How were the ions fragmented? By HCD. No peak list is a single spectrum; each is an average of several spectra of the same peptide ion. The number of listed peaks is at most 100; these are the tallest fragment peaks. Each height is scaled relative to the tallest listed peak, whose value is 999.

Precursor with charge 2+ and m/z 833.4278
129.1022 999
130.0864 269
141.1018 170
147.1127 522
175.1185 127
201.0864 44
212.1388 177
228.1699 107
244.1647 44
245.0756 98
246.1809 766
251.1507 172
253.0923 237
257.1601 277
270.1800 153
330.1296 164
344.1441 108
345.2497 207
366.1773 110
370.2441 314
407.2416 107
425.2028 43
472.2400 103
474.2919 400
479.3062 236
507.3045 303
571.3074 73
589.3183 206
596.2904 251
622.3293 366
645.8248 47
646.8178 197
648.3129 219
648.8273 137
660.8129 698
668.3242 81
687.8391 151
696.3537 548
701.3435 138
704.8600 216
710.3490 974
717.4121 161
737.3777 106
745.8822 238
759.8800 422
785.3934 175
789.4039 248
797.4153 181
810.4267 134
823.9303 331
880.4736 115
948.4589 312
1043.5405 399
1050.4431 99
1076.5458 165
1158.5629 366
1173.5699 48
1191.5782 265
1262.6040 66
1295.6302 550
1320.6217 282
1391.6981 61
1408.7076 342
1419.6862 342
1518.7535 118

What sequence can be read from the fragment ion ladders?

The precursor ion at m/z 833.4278 carries charge 2+, so its neutral mass is 1664.841 Da.

y series | from C-terminus | start H2O + H+ (19.018):
y1 147.1127: +128.0949 = K
y2 246.1809: +99.0682 = V
y3 345.2497: +99.0688 = V
y4 474.2919: +129.0422 = E
y5 589.3183: +115.0264 = D
y6 717.4121: +128.0938 = K
y7 880.4736: +163.0615 = Y
y8 1043.5405: +163.0669 = Y
y9 1158.5629: +115.0224 = D
y10 1295.6302: +137.0673 = H
y11 1408.7076: +113.0774 = L/I
MH+ exceeds the last y ion by 257.14, corresponding to perhaps E + K, or R + T (order unknown)

These singly charged ions give only part of the sequence: [257.14 Da]LHDYYKDEVVK. L stands for leucine or isoleucine, which have the same mass.

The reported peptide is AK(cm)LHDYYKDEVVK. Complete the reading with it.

Gap 257.14 -> AK(cm) (257.138)
Calculated mass 1664.841 Da; observed 1664.841 Da.

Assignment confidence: near certain
Fragment annotation: 129.1022 y1-H2O+; 130.0864 y1-NH3+; 147.1127 y1+; 228.1699 y2-H2O+; 246.1809 y2+; 344.1441 int DEV; 345.2497 y3+; 366.1773 int LHD; 472.2400 int KDEV; 474.2919 y4+; 571.3074 y5-H2O+; 589.3183 y5+; 648.3129 y10++; 704.8600 y11++; 717.4121 y6+; 880.4736 y7+; 1043.5405 y8+; 1158.5629 y9+; 1295.6302 y10+; 1408.7076 y11+